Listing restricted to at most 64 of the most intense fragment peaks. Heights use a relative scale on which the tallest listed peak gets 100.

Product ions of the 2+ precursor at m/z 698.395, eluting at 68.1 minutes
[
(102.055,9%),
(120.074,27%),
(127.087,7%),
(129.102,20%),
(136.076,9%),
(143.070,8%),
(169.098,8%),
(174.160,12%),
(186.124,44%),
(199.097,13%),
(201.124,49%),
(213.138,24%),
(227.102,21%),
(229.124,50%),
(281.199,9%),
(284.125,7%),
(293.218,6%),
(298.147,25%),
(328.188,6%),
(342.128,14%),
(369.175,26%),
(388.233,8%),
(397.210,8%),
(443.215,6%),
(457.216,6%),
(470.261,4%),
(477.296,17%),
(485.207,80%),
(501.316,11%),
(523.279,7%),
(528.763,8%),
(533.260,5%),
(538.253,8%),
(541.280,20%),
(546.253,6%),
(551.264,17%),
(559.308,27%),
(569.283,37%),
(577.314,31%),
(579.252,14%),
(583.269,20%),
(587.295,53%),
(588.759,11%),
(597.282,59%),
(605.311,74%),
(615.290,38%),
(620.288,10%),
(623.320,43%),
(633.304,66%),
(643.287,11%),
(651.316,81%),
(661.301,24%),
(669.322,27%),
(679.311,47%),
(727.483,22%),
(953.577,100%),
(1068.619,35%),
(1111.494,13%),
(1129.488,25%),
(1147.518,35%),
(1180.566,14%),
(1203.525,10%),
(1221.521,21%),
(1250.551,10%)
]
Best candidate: DLVDPELLLNVR
Chance of being right: 0.90
Mods: none
Cleavages seen: 5 of 11
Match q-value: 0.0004
Order taken from the database: D1-V3, P5-E6, N10-R12
Peak annotations: 102.055 is imm E, 201.124 is a2, 328.188 is b3, 388.233 is y3, 443.215 is b4, 477.296 is y8 2+, 501.316 is y4, 727.483 is y6, 953.577 is y8, 1068.619 is y9

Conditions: The proteins had been digested by trypsin.